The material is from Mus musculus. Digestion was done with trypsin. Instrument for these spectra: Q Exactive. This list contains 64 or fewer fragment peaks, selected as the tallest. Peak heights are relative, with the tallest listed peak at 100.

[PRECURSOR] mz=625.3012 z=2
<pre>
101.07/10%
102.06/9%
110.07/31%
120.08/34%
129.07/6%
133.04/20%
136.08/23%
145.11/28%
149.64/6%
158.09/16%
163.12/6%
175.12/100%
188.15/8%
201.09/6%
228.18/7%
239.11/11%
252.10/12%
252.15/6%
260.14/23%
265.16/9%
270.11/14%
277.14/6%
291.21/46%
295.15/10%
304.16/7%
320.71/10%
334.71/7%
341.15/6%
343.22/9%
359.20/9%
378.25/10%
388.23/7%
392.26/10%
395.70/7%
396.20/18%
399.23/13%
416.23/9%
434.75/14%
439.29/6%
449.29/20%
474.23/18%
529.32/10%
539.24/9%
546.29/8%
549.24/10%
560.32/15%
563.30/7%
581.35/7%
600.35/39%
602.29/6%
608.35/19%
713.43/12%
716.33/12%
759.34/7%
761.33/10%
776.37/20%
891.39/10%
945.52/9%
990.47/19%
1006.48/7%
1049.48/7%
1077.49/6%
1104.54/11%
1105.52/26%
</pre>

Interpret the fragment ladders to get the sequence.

For precursor m/z 625.3012 and charge 2+: neutral mass 1248.588 Da.

Here is the y series, read from the C-terminus and starting from water plus a proton (19.018):
y1 175.12: +156.10 = R
y ion 776.37: +601.25 = a gap, not read here
y ion 891.39: +115.02 = D
y ion 990.47: +99.08 = V
Taking the last y ion from MH+ leaves 259.13 = D with the terminal +144.10

Series: b; read from: N-terminus; start: a proton (1.007):
b1 260.14: +259.13 = D with the terminal +144.10
b2 359.20: +99.06 = V
b3 474.23: +115.03 = D
b4 602.29: +128.06 = Q
b5 716.33: +114.04 = N

Between the cleavages of b 716.33 and y 175.12, by the precursor mass: 359.15 = a gap, not read here

Together the steps give [+144.1021]-DVDQN(359.15 Da)R, with each open stretch written as its mass.

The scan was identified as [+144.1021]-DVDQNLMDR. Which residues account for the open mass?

LMD weighs 359.151, for the gap of 359.15.
Peptide mass: 1248.589 Da (calculated).

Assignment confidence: confident
Peak annotations: {"101.07": "imm(Q)", "145.11": "whole tag", "158.09": "y1-NH3", "175.12": "y1", "260.14": "b1", "359.20": "b2", "474.23": "b3", "602.29": "b4", "716.33": "b5", "759.34": "y6-NH3", "776.37": "y6", "891.39": "y7", "990.47": "y8"}